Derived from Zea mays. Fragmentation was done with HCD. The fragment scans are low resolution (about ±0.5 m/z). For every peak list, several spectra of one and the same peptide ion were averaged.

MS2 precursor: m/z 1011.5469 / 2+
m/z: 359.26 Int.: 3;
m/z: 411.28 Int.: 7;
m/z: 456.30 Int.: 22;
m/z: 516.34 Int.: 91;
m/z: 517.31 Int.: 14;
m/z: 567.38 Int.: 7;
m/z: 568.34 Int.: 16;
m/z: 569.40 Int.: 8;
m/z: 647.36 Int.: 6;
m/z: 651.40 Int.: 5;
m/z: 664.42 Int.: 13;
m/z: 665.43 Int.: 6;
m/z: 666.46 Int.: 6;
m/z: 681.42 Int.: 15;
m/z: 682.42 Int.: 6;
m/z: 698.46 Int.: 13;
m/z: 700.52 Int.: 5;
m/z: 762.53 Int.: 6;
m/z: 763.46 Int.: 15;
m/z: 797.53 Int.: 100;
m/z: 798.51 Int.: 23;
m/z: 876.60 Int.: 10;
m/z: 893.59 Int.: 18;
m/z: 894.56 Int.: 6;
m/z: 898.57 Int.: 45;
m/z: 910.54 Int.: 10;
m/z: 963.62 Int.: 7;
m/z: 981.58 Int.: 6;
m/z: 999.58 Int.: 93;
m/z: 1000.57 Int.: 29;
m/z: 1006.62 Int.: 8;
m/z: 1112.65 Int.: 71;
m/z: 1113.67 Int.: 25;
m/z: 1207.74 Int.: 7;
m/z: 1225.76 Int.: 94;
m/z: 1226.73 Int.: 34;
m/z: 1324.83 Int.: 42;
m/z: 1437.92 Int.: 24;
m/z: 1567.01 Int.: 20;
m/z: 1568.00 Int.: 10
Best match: NNNLELVLLTTPAIPEDR
Confidence: very high, 99%
Elemental formula: C88H148N24O30
From protein: Indole-3-glycerol phosphate lyase, chloroplastic (BX1, P42390)
Position in protein: 226-243
Species: Zea mays
Order taken from the database: N1-L4, T11-P12, A13-I14, P15-R18
Explained peaks: b4 at 456.30, y4 at 516.34, y4 iso1 at 517.31, b5-H2O at 567.38, b5-NH3 at 568.34, b6-NH3 at 681.42, b6 at 698.46, y6 at 700.52, y7 or b7 at 797.53, b8-NH3 at 893.59, b8-NH3 iso1 at 894.56, y8 at 898.57, b8 at 910.54, y9-H2O at 981.58, y9 at 999.58, y9 iso1 at 1000.57, b9-NH3 at 1006.62, y10 at 1112.65, y10 iso1 at 1113.67, y11 at 1225.76, y11 iso1 at 1226.73, y12 at 1324.83, y13 at 1437.92, y14 at 1567.01, y14 iso1 at 1568.00